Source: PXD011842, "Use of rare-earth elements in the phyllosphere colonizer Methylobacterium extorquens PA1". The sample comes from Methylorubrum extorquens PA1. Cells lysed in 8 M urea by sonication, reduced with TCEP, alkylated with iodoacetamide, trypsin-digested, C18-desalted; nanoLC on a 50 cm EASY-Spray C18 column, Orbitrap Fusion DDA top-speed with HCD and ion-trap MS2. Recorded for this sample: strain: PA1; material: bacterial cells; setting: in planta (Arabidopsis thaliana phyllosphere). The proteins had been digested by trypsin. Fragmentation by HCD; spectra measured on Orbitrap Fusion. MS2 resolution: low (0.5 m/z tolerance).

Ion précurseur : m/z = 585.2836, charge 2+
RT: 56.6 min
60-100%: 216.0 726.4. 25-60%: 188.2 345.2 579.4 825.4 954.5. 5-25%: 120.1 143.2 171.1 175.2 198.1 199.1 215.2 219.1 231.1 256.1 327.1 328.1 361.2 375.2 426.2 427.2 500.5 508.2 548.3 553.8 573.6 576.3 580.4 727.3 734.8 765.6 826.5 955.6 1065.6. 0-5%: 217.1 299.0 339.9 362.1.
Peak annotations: 175.2 -> y1, 361.2 -> y3, 508.2 -> y4, 579.4 -> y5, 726.4 -> y6, 825.4 -> y7, 954.5 -> y8, 216.0 -> b2, 345.2 -> b3, 198.1 -> b2-H2O, 199.1 -> b2-NH3, 327.1 -> b3-H2O, 426.2 -> b4-H2O, 427.2 -> b4-NH3, 188.2 -> a2, 576.3 -> precursor-H2O++, 120.1 -> Imm-F, 580.4 -> y5 M+1, 727.3 -> y6 M+1, 826.5 -> y7 M+1, 955.6 -> y8 M+1
Sequence: NTEVFAFADR
Confidence: confident
Elemental formula: C52H76N14O17
Matched intensity: 80%
Bonds covered: 7 of 9
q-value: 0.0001
Protein's organism: Methylorubrum extorquens
Observed mass: 1168.553 Da